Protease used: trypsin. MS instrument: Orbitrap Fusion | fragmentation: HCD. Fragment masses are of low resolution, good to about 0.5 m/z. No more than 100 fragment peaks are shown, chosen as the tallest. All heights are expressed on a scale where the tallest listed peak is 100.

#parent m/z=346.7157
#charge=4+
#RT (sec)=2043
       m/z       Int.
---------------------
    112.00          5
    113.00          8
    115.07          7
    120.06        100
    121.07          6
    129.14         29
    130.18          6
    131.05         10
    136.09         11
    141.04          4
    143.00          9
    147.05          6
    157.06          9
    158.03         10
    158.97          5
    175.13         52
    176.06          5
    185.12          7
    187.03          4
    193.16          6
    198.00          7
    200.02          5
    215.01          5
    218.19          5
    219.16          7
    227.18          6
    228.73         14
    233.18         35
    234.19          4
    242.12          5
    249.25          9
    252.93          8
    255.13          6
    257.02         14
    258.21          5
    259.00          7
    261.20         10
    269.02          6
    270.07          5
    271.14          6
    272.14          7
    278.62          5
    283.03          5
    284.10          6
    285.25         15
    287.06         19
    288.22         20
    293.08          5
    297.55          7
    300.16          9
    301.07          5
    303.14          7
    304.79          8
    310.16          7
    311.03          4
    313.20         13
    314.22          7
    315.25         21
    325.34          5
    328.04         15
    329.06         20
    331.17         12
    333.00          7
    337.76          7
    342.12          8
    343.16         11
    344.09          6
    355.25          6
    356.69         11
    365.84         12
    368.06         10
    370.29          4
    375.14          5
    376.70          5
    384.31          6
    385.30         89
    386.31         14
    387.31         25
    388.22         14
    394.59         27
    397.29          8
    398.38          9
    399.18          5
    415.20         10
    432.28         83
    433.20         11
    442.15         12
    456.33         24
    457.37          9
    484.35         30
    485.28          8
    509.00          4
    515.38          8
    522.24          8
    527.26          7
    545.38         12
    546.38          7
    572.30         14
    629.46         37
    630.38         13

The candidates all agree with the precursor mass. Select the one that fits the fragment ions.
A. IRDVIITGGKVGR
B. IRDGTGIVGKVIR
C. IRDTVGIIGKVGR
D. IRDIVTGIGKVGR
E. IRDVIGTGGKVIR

Candidate E: IRDVIGTGGKVIR. Matched b and y ion counts: 14 for A, 17 for B, 12 for C, 13 for D and 19 for E.

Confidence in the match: 99%
Fragment assignments: 175.13 (y1) | 288.22 (y2) | 387.31 (y3) | 515.38 (y4) | 629.46 (y6) | 315.25 (y6^2) | 365.84 (y7^2) | 385.30 (b3) | 484.35 (b4) | 456.33 (a4) | 386.31 (b3 iso1) | 485.28 (b4 iso1) | 630.38 (y6 iso1)